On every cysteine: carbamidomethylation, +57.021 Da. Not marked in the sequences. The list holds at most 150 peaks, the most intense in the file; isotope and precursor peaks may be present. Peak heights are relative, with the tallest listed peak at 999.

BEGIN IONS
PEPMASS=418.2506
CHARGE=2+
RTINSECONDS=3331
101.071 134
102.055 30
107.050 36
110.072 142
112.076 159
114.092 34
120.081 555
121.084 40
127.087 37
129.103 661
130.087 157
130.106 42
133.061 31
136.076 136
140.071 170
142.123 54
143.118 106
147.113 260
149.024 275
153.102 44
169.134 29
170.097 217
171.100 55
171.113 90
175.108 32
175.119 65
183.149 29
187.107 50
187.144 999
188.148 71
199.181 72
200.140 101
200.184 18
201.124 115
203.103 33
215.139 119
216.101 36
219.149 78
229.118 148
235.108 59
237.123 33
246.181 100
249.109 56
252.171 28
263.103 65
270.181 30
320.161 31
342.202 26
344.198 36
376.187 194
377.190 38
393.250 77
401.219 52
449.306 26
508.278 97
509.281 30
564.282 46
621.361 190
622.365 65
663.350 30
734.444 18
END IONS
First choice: TLIDFVK, probability 99%
PTMs: none | Chemical formula: C40H66N8O11 | Calculated monoisotopic mass: 834.4851 Da | Intensity explained: 55% | Bond coverage: 6 of 6 | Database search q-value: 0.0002 | Organism: Equus caballus | Observed mass: 834.487 Da | Order not fixed by the main ion series: none
Fragment annotation: 120.081 -> immonium F, 121.084 -> immonium F iso1, 129.103 -> y1-H2O, 130.087 -> y1-NH3, 130.106 -> y1-H2O iso1, 147.113 -> y1, 187.144 -> a2, 188.148 -> a2 iso1, 215.139 -> b2, 246.181 -> y2, 342.202 -> internal LID, 376.187 -> internal IDF, 377.190 -> internal IDF iso1, 393.250 -> y3, 508.278 -> y4, 509.281 -> y4 iso1, 621.361 -> y5, 622.365 -> y5 iso1, 734.444 -> y6

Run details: organism=Equus caballus. Sample details: material: synovial fluid; extract: ProteoMiner depleted. The sample was digested using trypsin. Measurements were performed with Q Exactive as the instrument.